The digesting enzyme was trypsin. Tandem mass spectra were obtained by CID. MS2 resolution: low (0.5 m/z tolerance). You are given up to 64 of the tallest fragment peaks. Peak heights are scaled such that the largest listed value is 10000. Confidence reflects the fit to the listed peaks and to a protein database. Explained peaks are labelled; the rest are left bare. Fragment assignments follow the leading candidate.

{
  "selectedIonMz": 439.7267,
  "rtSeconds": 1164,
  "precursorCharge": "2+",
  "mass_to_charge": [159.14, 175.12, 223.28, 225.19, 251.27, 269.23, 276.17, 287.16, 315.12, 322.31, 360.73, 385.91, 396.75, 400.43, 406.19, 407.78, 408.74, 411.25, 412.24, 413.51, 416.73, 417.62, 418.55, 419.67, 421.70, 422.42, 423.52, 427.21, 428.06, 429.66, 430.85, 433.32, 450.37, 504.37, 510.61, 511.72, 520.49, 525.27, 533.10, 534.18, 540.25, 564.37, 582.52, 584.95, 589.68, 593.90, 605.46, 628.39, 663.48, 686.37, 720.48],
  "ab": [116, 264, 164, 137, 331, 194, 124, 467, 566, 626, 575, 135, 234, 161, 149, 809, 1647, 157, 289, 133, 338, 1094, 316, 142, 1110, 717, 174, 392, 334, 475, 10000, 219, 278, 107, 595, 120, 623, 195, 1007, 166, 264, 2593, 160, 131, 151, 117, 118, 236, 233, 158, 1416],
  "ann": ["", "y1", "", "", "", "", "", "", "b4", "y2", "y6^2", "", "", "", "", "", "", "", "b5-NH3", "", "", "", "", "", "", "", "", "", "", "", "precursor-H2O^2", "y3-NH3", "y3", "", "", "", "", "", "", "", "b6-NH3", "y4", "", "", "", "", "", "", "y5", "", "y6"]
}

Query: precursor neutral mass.
877.439 Da, i.e. (m/z − 1.00728) × 2.

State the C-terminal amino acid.
R = arginine.

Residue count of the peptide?
A total of 8 residues.

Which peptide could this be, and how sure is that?
#1 GTGVNQFR, 0.99

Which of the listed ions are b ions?
b4.

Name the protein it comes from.
Protocadherin Fat 4 (CGI_10011029, K1QB61), residues 300 to 307 (shared; other genes: 2).

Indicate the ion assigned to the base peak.
m/z: 430.85 | Ion: precursor-H2O^2 | Description: the whole peptide after loss of water